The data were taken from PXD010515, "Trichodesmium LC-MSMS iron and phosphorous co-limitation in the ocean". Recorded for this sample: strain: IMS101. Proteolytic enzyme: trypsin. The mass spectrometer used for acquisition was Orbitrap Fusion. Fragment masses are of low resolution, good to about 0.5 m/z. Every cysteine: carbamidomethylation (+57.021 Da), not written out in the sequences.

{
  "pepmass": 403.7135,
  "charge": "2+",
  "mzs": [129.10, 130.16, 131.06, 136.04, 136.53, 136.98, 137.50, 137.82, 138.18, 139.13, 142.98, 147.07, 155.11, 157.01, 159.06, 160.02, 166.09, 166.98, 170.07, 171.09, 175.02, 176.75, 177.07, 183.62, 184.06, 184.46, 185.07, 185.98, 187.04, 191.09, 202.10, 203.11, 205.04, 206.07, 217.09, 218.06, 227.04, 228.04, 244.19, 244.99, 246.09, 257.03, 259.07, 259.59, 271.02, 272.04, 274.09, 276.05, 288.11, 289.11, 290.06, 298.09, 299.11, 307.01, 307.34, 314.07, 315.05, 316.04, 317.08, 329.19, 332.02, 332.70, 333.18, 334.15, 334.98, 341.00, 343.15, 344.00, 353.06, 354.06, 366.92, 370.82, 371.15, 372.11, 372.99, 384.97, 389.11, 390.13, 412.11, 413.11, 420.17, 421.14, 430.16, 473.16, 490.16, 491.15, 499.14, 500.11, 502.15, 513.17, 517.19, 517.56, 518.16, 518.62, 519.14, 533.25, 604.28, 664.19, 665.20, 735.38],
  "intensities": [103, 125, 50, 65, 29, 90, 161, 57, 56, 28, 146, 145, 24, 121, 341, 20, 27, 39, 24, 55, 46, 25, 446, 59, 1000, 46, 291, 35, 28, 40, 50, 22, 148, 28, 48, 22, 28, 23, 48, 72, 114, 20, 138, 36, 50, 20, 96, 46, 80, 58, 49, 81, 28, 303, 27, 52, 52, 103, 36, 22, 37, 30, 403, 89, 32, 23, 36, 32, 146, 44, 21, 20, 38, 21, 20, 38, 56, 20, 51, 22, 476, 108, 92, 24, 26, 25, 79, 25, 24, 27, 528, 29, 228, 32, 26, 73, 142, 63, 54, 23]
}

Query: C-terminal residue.
Lysine, K.

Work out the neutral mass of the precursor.
Taking the proton mass 1.00728 off the m/z and then multiplying by 2 gives 805.412 Da.

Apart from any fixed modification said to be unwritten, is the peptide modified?
Negative.

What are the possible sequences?
AAFPSWK
Match probability: 0.99

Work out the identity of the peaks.
129.10  y1-18
142.98  b2
147.07  y1
159.06  W immonium
259.07  y4^2+
316.04  y2-17
333.18  y2
420.17  y3
421.14  y3 13C
517.19  y4
735.38  y6

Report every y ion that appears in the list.
y1, y2, y3, y4 and y6.

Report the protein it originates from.
L-glutamate gamma-semialdehyde dehydrogenase (Tery_3446, Q10YY5), residues 551 to 557.

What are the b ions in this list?
b2.

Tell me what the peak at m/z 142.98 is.
The identity of the m/z 142.98 peak is b2: the first 2 residues (AA), charge 1+.